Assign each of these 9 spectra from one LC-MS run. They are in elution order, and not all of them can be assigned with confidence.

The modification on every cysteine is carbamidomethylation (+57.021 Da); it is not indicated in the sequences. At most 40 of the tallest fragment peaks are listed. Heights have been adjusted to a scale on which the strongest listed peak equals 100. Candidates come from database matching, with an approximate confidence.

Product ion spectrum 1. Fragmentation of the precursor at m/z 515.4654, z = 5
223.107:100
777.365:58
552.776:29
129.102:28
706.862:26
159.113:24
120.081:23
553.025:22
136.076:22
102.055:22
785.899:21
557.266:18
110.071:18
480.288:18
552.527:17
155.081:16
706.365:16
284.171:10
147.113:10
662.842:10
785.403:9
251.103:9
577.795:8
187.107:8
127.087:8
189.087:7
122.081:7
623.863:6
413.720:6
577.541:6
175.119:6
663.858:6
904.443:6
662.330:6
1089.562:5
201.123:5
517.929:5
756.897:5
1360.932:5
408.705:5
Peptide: KKEDVSESVGTSGQRPVFCPVHK at M+2
Probability: 0.90
Could also be: none in contention
Source protein: E3 ubiquitin-protein ligase TRIM33 (Trim33, Q99PP7)
Precursor neutral mass: 2572.291 Da (M+2 peak)
Fragment matches:
E immonium	102.055
H immonium	110.071
F immonium	120.081
b2++	129.102
y1	147.113
y2	284.171
b7++	408.705
y4	480.288
y11++	662.842
y12++	706.365
y12++ iso1	706.862
y13++	756.897
y14++	785.403
b15-H2O++	785.899

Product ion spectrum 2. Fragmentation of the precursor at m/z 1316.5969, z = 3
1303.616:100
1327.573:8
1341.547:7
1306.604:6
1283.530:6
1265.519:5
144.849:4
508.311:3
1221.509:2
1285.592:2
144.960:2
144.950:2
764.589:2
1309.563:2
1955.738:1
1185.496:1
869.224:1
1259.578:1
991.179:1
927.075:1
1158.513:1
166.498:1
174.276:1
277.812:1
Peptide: not identified
Precursor neutral mass: 3946.769 Da

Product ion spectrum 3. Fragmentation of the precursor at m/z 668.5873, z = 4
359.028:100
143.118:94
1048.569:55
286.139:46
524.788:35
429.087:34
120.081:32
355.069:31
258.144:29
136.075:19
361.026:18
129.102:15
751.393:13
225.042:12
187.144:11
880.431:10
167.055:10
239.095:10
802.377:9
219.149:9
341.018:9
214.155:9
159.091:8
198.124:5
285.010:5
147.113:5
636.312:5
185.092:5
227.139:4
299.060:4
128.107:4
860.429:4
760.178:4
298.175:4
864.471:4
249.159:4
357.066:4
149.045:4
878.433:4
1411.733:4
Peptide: TVISMGRDSELIGNFVACM[Oxidation]TAILR at M+1
Probability: 0.10
Could also be: TVISMGRDSELIGN[Deamidated]FVACM[Oxidation]TAILR - 0.10; EGELSQAKKATVGQAEEATIDHTEK at M+1 - 0.05
Precursor neutral mass: 2670.320 Da (M+1 peak)
Fragment matches for the first candidate:
F immonium	120.081
b15-NH3++	802.377
b8	860.429
y7	880.431

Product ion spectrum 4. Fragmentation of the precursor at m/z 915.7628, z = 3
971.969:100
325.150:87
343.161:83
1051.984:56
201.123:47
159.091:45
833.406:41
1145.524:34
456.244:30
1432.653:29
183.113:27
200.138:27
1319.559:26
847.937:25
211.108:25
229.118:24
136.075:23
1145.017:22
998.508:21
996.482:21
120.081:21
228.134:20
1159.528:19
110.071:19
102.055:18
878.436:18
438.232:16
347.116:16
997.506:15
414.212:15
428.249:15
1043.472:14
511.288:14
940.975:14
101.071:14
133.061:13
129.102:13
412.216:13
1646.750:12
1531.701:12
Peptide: EVNLWCPSLNVLCYYGSQEERK at M+1
Probability: 0.99
Could also be: none in contention
Source protein: SWI/SNF-related matrix-associated actin-dependent regulator of chromatin subfamily A containing DEAD/H box 1 (Smarcad1, Q04692)
Precursor neutral mass: 2744.267 Da (M+1 peak)
Fragment matches:
Q immonium	101.071
a1	102.055
y1-H2O	129.102
Y immonium	136.075
W immonium	159.091
internal NL-CO	200.138
a2	201.123
b2-H2O	211.108
internal NL	228.134
b2	229.118
b3-H2O	325.150
b3	343.161
internal WC	347.116
internal PSLN	412.216
internal NLW	414.212
a4	428.249
b4-H2O	438.232
b4	456.244
internal PSLNV	511.288
y7	833.406
y16++	971.969
y8	996.482
y17-NH3++	1043.472
y17++	1051.984
y18++	1145.017
y18++ iso1	1145.524
y9	1159.528
y10	1319.559
y11	1432.653
y12	1531.701

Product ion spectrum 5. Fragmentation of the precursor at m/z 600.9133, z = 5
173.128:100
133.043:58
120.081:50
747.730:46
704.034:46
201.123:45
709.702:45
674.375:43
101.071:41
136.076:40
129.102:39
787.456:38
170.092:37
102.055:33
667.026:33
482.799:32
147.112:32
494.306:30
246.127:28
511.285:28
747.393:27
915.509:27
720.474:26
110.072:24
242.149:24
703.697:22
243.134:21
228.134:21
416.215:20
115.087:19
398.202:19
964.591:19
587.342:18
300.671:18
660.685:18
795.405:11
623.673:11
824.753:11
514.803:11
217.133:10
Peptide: TVQSLACLEEADHTVGFILQLSHFRK at M+1
Probability: 0.90
Could also be: none in contention
Source protein: Nucleoporin NUP188 (Nup188, Q6ZQH8)
Precursor neutral mass: 2999.530 Da (M+1 peak)
Fragment matches:
Q immonium	101.071
E immonium	102.055
H immonium	110.072
F immonium	120.081
y1-H2O	129.102
C(cam) immonium	133.043
y1	147.112
a2	173.128
b2	201.123
y3-NH3++	217.133
internal VQ	228.134
internal LQ	242.149
internal LE	243.134
b4-H2O	398.202
b4	416.215
b5-H2O	511.285
y8++	514.803
y4	587.342
y16+++	623.673
y5	674.375
y18+++	709.702
y19+++	747.393
y19+++ iso1	747.730
y6	787.456
y7	915.509

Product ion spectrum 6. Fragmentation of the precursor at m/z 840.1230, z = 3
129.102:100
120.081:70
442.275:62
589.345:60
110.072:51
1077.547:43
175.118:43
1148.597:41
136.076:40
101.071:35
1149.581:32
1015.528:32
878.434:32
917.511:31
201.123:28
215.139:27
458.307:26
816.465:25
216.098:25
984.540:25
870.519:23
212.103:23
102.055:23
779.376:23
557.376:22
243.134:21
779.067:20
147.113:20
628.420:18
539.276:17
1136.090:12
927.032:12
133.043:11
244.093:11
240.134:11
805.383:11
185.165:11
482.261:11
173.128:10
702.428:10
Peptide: EKELLDKIQSAIACTNIFPLGR at M+2
Probability: 0.90
Could also be: none in contention
Source protein: Bromodomain adjacent to zinc finger domain protein 1A (Baz1a, O88379)
Precursor neutral mass: 2517.347 Da (M+2 peak)
Fragment matches:
Q immonium	101.071
a1	102.055
F immonium	120.081
C(cam) immonium	133.043
y1	175.118
b2-H2O	240.134
y4	442.275
b4-H2O	482.261
y9++	539.276
y5	589.345
y6	702.428
y7	816.465
y8	917.511
y9	1077.547

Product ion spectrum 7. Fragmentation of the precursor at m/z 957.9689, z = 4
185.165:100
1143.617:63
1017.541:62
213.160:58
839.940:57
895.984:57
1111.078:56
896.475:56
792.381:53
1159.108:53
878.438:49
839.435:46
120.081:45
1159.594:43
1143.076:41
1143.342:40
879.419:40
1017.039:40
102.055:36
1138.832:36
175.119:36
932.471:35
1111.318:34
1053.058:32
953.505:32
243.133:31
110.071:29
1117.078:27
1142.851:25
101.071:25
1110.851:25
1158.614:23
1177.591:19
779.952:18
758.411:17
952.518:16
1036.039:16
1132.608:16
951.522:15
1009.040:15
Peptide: RFPETVVQHGVGLGEALLEAETIEEQDSPVNCFR at M+2
Probability: 0.45
Could also be: RFPETVVQHGVGLGEALLEAETIEEQ[Deamidated]DSPVNCFR at M+1 - 0.15
Either deamidation, or the instrument picked a heavier isotope.
Precursor neutral mass: 3827.846 Da (M+2 peak)
Fragment matches for the first candidate:
Q immonium	101.071
E immonium	102.055
H immonium	110.071
F immonium	120.081
y1	175.119
y6	792.381
b16++	839.435
b16++ iso1	839.940
y7	879.419
b17++	895.984
b18++	952.518
b19++	1017.039
b19++ iso1	1017.541
b21++	1117.078
b22-H2O++	1158.614
b22-H2O++ iso1	1159.108

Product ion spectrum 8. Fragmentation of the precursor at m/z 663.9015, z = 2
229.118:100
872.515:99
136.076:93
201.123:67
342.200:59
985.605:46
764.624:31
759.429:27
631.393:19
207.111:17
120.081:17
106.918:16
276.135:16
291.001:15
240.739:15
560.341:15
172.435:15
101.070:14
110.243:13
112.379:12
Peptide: DLLILQ[Deamidated]QLLTR
Probability: 0.50
Could also be: DLLILQQ[Deamidated]LLTR - 0.35
The site of the modification is ambiguous.
Source protein: Nuclear pore complex protein Nup160 (Nup160, Q9Z0W3)
Precursor neutral mass: 1325.788 Da
Fragment matches for the first candidate:
Q immonium	101.070
a2	201.123
b2	229.118
b3	342.200
y6	759.429
y7	872.515
y8	985.605

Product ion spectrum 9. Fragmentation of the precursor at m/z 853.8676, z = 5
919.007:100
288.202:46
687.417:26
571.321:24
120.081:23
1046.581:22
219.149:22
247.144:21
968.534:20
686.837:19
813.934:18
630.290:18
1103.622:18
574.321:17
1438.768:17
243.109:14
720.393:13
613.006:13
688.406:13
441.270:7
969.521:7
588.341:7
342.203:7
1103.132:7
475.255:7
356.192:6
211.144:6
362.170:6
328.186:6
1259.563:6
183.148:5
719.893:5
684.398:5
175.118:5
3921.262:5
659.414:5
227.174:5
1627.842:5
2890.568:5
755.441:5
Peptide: VFVDLLPAAQCTQFINQLLGVVPLSTPTEDKLALPADIR at M+2
Probability: 0.80
Could also be: none in contention
Precursor neutral mass: 4264.302 Da (M+2 peak)
Fragment matches:
F immonium	120.081
y1	175.118
internal LP-CO	183.148
internal LP	211.144
a2	219.149
internal LL	227.174
internal NQ	243.109
b2	247.144
y2	288.202
internal VDL	328.186
internal DLL	342.203
internal INQ	356.192
internal FVD	362.170
internal VDLL	441.270
internal FVDL	475.255
y5	571.321
b5	574.321
y17+++	613.006
a6	659.414
y6	684.398
b6	687.417
y13++	719.893
y13++ iso1	720.393
y7	755.441
y15++	813.934
y17++	919.007
y18++	968.534
y20++	1046.581
y21++	1103.132
y13	1438.768

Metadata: The sample was obtained from Mus musculus. Experimental condition: strain: E14 embryonic stem cells; material: nuclear extract; genotype: endogenous N-terminal FLAG-HA-tagged Kat6b; treatment: FLAG affinity purification, bait KAT6B; extract: anti-FLAG pull-down eluate, in-gel trypsin digest. The protease used was trypsin. Instrument: Orbitrap Fusion Lumos, HCD.